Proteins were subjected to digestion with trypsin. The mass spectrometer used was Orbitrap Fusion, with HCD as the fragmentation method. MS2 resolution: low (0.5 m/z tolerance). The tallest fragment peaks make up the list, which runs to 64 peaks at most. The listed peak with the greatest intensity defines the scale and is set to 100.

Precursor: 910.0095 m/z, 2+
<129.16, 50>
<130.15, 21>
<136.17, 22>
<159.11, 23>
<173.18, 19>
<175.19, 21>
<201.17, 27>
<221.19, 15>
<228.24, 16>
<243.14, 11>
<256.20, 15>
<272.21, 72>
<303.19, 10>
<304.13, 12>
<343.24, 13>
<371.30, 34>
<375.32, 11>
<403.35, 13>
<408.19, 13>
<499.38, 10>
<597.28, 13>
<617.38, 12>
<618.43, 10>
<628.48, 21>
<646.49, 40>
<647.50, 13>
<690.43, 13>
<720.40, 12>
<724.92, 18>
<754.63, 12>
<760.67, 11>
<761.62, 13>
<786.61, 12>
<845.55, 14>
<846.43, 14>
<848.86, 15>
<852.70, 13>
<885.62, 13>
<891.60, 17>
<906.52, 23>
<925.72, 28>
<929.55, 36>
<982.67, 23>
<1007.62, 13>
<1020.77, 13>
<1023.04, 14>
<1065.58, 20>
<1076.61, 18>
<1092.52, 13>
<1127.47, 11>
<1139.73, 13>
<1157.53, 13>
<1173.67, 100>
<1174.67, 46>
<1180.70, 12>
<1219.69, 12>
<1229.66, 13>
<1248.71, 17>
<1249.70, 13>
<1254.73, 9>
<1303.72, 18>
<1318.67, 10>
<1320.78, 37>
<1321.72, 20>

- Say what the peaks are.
  690.43 -> y6; 929.55 -> y9 +PAA; 1076.61 -> y10 +F; 1173.67 -> y11 +P; 1320.78 -> y12 +F; 724.92 -> y13^2 +K; 201.17 -> b2 +SI; 272.21 -> b3 +A; 371.30 -> b4 +V; 499.38 -> b5 +K; 646.49 -> b6 +F; 129.16 -> y1-18; 1303.72 -> y12-17; 628.48 -> b6-18; 173.18 -> a2; 343.24 -> a4; 647.50 -> b6 M+1; 1174.67 -> y11 M+1; 1321.72 -> y12 M+1

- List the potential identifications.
  #1 SIAVKFPFPAASTNLQK - 99%